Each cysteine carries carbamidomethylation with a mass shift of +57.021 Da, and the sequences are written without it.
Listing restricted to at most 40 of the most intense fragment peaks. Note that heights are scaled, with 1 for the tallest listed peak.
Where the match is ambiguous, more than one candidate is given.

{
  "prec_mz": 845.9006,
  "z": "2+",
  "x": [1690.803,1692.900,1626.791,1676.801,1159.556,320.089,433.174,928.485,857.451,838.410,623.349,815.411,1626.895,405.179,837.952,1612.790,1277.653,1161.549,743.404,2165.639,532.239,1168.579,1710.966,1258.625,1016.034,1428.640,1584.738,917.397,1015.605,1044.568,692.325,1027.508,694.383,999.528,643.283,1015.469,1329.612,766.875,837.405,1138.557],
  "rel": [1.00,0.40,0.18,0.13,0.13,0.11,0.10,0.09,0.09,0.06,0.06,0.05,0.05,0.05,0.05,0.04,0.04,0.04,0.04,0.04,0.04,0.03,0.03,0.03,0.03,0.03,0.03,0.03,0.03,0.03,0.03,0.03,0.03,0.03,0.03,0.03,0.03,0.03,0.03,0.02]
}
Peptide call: GDM(ox)IVCAAYAHELPK
P(correct): 99%
Other possibilities: nothing close
Modifications: oxidation on M3 | Calculated monoisotopic mass: 1689.7855 Da | Intensity explained: 23% | Bond coverage: 8 of 14 | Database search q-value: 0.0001 | Protein match: Large ribosomal subunit protein uL18 (Rpl5, P47962) | Position in protein: 71-85 | Organism: Mus musculus | Termini: one end was not made by the enzyme
Marked peaks: 320.089: b3, 405.179: a4, 433.174: b4, 532.239: b5, 623.349: y5, 694.383: y6, 857.451: y7, 928.485: y8, 999.528: y9, 1159.556: y10, 1258.625: y11

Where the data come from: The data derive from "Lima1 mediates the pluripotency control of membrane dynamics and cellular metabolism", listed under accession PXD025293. Source species: Mus musculus. Digestion protease: trypsin. Source instrument: timsTOF Pro. These are deconvoluted peaks, so an ion of higher charge, the precursor included, can appear at its 1+ m/z.